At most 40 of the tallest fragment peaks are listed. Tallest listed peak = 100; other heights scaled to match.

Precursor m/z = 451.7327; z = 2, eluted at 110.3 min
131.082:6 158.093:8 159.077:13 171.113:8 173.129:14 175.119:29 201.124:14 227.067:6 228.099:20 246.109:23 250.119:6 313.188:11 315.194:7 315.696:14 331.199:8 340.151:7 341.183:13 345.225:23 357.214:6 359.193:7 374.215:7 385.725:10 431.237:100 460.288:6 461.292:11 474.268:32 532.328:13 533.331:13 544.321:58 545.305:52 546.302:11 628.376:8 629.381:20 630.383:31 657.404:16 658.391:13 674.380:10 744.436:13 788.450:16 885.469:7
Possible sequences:
- EDLAEGLR [0.99]
Formula: C37H63N11O15; Calculated monoisotopic mass: 901.4505 Da; Precursor mass error: +0.4 ppm; Intensity explained: 25%; From protein: ESX-5 secretion system protein EccA5 (eccA5, P9WPI1); Neutral mass: 901.451 Da
Identified fragments:
175.12	y(1)
345.23	y(3)
474.27	y(4)
545.31	y(5)
658.39	y(6)
158.09	y(1)-NH3
227.07	b(2)-H2O
340.15	b(3)-H2O
Probable second peptide in the scan: TGSLIGAAGR (2+), giving b(2) 159.08, b(3) 246.11, b(4) 359.19, y(4) 374.22, y(5) 431.24, y(6) 544.32, y(7) 657.40, y(8) 744.44

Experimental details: This sample is of Mycobacterium tuberculosis H37Rv origin. Digestion was done with trypsin. The experiment used Orbitrap Eclipse as its mass spectrometer.